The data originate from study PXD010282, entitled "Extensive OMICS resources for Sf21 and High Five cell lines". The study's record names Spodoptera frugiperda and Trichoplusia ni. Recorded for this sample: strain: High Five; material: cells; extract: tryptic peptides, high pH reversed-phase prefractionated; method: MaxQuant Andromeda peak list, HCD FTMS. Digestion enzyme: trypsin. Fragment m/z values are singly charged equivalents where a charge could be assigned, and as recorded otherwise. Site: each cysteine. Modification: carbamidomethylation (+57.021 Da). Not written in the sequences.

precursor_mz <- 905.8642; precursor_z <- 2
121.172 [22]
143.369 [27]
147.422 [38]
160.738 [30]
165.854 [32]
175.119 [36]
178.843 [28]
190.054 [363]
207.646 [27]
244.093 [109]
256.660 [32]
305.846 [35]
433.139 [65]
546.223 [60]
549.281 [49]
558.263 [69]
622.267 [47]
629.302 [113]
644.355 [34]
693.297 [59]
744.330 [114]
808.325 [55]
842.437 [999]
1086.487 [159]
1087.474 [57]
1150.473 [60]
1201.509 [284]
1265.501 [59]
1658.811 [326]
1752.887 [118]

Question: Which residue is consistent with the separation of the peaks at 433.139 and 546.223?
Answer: The gap equals 113.084 and corresponds to leucine or isoleucine (L/I), which has a residue mass of 113.084.

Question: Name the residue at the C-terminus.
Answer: Arginine (R)

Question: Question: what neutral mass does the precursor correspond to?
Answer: A neutral mass of 1809.714 Da follows from (m/z − 1.00728) × 2.

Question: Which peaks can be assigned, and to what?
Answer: y1 +R (175.12), y5 (622.27), y6 +A (693.30), y7 +D (808.33), y11 (1150.47), y12 +D (1265.50), b1 +[+42.0106]-M[+15.9949] (190.05), b3 +EN (433.14), b4 +L (546.22), y5-CH4SO (558.26), y6-CH4SO (629.30), y7-CH4SO (744.33), y11-CH4SO (1086.49), y12-CH4SO (1201.51), int(DAG) (244.09)

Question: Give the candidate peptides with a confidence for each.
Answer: [+42.0106]-M[+15.9949]ENLDGGDIDAGENM[+15.9949]R
How sure: confident

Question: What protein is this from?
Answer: ascorbate ferrireductase (transmembrane) (LOC113508296, A0A7E5X1K1, Trichoplusia ni), residues 1 to 16.

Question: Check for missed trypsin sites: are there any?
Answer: Missed sites: 0.

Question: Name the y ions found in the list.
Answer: y1, y5, y6, y7, y11 and y12.